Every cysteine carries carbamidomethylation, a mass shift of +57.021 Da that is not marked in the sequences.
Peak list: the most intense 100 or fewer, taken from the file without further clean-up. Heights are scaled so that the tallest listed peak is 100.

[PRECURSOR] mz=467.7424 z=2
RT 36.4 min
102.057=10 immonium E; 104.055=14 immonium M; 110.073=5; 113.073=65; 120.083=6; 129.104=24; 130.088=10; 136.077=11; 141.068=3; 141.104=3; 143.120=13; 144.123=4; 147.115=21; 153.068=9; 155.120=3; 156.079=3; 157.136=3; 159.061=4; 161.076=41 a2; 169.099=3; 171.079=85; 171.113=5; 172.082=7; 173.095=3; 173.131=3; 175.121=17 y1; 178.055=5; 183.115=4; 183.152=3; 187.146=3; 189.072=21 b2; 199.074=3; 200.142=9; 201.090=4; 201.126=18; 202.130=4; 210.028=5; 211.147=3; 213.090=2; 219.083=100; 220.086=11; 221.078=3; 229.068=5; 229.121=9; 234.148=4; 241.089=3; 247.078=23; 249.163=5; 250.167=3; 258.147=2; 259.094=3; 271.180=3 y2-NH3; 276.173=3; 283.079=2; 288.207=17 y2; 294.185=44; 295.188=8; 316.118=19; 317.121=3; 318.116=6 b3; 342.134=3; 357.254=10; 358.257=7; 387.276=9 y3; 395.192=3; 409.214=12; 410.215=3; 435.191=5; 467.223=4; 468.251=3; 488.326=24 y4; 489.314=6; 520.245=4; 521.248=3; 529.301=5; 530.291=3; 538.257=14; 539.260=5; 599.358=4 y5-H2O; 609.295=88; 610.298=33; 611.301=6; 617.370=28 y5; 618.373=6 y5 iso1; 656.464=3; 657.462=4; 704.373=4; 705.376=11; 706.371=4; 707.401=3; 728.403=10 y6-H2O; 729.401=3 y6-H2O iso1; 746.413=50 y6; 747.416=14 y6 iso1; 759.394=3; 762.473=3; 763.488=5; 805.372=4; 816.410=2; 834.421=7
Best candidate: GMEETVIR
Match probability: 0.99
Modifications: none; Chemical formula: C38H67N11O14S; Theoretical neutral mass: 933.4590 Da; Precursor error: +12.1 ppm; Share of listed intensity explained: 24%

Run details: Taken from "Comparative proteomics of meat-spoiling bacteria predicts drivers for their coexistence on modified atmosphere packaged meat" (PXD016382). Sample details: material: bacterial cells; medium: meat simulation medium; time: exponential growth phase. Protein digestion was performed with trypsin. Spectra from Q Exactive HF-X, fragmentation method HCD.